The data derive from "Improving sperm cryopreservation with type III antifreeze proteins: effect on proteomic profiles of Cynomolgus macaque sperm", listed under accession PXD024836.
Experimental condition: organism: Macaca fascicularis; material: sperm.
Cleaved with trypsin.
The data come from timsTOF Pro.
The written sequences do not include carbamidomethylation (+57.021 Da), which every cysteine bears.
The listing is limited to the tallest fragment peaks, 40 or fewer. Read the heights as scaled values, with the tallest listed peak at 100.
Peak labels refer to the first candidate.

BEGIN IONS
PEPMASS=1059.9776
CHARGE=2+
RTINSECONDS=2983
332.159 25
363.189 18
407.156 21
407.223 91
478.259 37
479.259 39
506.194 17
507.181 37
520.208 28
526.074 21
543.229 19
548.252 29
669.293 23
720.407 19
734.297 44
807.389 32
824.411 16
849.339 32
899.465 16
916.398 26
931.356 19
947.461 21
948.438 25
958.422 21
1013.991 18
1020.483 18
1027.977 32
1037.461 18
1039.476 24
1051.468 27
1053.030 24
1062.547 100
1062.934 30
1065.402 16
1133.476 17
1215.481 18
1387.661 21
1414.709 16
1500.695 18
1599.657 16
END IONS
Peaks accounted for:
407.223  y3
478.259  y4
1500.695  y14
807.389  y15 2+
506.194  b5
734.297  b7
958.422  y18-NH3 2+
1027.977  precursor-CH4SO 2+
1051.468  precursor-NH3 2+
332.159  internal APY
Match: ADAM(ox)TLDGGLM(ox)YEAGLAPYK (probable)
Formula: C92H143N21O32S2
Precursor mass error: -11.5 ppm
Bond coverage: 5 of 19
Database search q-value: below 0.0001
Measured neutral mass: 2117.941 Da
Residues the ladder does not order: A1-T5, G8-L16, P18-K20